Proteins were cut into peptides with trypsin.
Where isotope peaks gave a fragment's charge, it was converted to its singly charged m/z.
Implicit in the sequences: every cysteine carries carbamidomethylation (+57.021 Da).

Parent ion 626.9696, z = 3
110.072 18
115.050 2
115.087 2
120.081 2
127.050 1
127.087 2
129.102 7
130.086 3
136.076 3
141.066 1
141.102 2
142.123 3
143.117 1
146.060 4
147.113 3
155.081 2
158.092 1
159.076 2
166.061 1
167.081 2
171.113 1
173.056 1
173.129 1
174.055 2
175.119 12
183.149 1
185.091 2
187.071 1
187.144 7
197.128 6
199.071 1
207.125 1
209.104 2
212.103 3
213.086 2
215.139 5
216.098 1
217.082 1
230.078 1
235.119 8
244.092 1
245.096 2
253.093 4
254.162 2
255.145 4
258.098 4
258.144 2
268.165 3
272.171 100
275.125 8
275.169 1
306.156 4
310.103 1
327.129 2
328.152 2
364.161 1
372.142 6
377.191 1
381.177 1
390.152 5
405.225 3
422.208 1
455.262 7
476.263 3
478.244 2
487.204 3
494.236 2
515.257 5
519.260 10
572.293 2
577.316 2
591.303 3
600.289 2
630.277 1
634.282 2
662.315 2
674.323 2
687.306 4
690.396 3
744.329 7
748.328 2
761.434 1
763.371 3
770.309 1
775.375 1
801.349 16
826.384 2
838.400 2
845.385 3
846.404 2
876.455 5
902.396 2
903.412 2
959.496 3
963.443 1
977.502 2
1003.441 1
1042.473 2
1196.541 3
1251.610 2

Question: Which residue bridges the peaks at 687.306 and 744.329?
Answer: It works out to 57.023, which fits glycine (G) (residue mass 57.021).

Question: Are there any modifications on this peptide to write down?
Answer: Negative.

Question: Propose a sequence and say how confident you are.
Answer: ITAPHAVADTTGGGDQDPR, 0.99

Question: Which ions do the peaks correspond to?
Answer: 110.072 immonium H; 115.050 internal GG; 141.066 internal TG-H2O; 143.117 internal AV-CO; 158.092 y1-NH3; 159.076 internal TG; 171.113 internal AV; 173.056 internal GD; 175.119 y1; 185.091 internal DP-CO; 187.071 internal AD; 187.144 a2; 197.128 b2-H2O; 199.071 internal DT-H2O; 207.125 internal PH-CO; 209.104 internal HA; 213.086 internal DP; 215.139 b2; 216.098 internal TGG; 217.082 internal DT; 230.078 internal GGD; 235.119 internal PH; 244.092 internal DQ; 254.162 y2-H2O; 255.145 y2-NH3; 268.165 b3-H2O; 272.171 y2; 306.156 internal APH; 377.191 internal APHA; 405.225 internal PHAV; 476.263 internal PHAVA; 515.257 y4; 687.306 y6; 690.396 b7; 744.329 y7; 761.434 b8; 801.349 y8; 876.455 b9; 902.396 y9; 959.496 b10-H2O; 977.502 b10; 1003.441 y10

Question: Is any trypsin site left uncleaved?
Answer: Missed sites: 0.